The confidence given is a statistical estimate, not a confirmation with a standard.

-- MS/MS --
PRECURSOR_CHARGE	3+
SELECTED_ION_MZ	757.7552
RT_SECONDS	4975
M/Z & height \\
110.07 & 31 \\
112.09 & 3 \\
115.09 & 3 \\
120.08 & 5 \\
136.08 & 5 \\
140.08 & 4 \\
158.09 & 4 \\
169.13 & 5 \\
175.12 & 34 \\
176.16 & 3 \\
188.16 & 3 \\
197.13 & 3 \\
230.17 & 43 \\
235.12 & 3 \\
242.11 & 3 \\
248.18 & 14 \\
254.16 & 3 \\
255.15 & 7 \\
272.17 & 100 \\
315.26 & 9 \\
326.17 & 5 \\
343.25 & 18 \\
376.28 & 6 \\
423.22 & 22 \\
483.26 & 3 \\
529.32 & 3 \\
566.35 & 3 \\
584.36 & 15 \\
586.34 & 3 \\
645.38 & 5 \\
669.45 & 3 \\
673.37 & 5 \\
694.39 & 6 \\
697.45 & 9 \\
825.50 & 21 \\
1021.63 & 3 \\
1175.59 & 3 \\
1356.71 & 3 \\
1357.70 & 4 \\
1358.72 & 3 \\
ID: (+229.16)-LPGSIQPVYGAQHPPLDPR (0.90)
Theoretical neutral mass: 2270.2374 Da
Precursor error: +2.8 ppm
Matched intensity: 84%
Bonds covered: 8 of 18
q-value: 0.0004
Source protein: TBC1 domain family member 22B (TBC1D22B, Q9NU19)
Protein's organism: Homo sapiens
Precursor neutral mass: 2270.244 Da
Order not fixed by the main ion series: P2-S4, P7-V8, Y9-H13, P14-D17
Matched peaks:
  110.07 imm H
  112.09 imm R-NH3
  136.08 imm Y
  158.09 y1-NH3
  169.13 internal PV-CO
  175.12 y1
  197.13 internal PV
  230.17 tag ion
  235.12 internal HP
  242.11 internal PGS
  254.16 y2-H2O
  255.15 y2-NH3
  272.17 y2
  315.26 a1
  326.17 internal PLD
  343.25 b1
  423.22 internal PPLD
  483.26 y4-NH3
  566.35 b4-H2O
  584.36 b4
  669.45 a5
  694.39 y6
  697.45 b5
  825.50 b6
  1021.63 b8

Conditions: The sample was taken from Homo sapiens. Digestion of the proteins employed trypsin. Fragmentation was carried out by HCD, with LTQ Orbitrap as the instrument.